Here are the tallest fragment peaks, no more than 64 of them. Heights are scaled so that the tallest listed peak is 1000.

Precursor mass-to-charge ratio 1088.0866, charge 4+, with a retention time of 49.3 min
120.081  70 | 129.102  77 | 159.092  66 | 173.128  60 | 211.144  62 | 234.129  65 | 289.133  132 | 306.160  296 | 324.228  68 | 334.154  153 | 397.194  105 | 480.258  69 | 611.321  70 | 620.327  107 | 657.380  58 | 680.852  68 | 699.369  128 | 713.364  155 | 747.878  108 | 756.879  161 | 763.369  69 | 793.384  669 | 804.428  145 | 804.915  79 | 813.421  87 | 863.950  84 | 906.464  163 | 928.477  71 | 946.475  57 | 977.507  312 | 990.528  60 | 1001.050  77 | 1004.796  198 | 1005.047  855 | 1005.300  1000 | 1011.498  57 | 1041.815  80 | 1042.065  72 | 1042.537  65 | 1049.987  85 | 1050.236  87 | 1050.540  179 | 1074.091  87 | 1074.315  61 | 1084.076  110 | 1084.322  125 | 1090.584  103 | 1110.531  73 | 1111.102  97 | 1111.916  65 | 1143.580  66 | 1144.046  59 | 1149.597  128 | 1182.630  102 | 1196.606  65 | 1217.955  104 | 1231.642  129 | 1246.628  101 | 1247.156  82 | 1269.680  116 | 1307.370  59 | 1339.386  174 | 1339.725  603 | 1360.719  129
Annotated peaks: 763.369 = y(7), 680.852 = y(13)^2, 946.475 = y(18)^2, 1111.916 = y(32)^3, 1149.597 = y(33)^3, 1182.630 = y(34)^3, 1231.642 = y(35)^3, 1339.386 = y(38)^3, 1004.796 = y(38)^4, 334.154 = b(2), 657.380 = b(5), 804.428 = b(6), 1246.628 = y(12)-NH3, 306.160 = a(2), 120.081 = immonium F, 159.092 = immonium W, 1005.047 = y(38)^4 isotope, 1005.300 = y(38)^4 2nd isotope, 1339.725 = y(38)^3 isotope
Peptide call: WFPLLFVLADGKEKTITGIAKEIGHSHPSVSNIVGEMTAR (about even, 60%)
Measured neutral mass: 4348.317 Da

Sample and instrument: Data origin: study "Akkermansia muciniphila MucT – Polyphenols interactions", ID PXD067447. The sample was prepared from Akkermansia muciniphila ATCC BAA-835. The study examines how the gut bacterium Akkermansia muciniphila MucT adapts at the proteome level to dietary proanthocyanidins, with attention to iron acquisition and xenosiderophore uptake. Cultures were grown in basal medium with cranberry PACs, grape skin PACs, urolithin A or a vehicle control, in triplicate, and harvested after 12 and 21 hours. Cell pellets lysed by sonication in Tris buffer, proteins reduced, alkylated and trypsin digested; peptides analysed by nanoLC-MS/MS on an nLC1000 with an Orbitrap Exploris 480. Recorded for this sample: strain: MucT (ATCC BAA-835); material: cells; medium: basal medium; treatment: vehicle control; time: 21 h. Protein cleavage by trypsin. Run on Orbitrap Exploris 480, fragmented with HCD.